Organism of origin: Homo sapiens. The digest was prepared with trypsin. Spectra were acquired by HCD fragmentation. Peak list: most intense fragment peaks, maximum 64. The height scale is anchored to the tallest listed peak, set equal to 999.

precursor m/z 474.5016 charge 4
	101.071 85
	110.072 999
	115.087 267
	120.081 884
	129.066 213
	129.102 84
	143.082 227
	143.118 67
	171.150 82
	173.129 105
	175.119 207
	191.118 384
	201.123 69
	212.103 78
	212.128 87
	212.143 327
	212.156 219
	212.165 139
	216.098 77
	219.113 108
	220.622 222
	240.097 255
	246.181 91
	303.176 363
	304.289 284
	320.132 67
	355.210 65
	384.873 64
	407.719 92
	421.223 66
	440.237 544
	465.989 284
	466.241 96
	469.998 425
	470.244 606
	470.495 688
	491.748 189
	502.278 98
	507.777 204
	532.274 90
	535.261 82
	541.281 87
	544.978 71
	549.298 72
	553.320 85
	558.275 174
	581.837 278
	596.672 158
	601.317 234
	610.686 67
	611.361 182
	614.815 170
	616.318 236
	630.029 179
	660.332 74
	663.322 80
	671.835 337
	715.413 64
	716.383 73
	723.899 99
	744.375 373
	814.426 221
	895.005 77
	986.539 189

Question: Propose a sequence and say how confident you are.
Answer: RPTFNQHTVFNLHQR
Est. probability: 99%
Other possibilities: none in contention

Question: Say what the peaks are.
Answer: 101.071 [imm(Q)], 110.072 [imm(H)], 120.081 [imm(F)], 173.129 [int(TV-28)], 175.119 [y1], 201.123 [int(TV)], 220.622 [y3^2], 303.176 [y2], 355.210 [b3], 407.719 [y6^2], 440.237 [y3], 466.241 [int(QHTV)], 469.998 [prec-18^4], 470.244 [prec-17^4], 470.495 [prec-17^4+i], 491.748 [b8^2], 502.278 [b4], 507.777 [y8^2], 532.274 [b9-18^2], 541.281 [b9^2], 553.320 [y4], 614.815 [b10^2], 616.318 [b5], 663.322 [b11-17^2], 671.835 [b11^2], 716.383 [a6], 744.375 [b6], 814.426 [y6]

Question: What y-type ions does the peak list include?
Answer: y1, y2, y3, y4, y6 and y8.

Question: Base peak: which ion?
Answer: The ion imm(H) accounts for m/z 110.072: the immonium ion of histidine.

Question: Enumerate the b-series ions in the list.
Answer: b3, b4, b5, b6, b8, b9, b10 and b11.

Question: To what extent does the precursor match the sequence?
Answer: A theoretical m/z of 474.5000 puts the error at +3.3 ppm.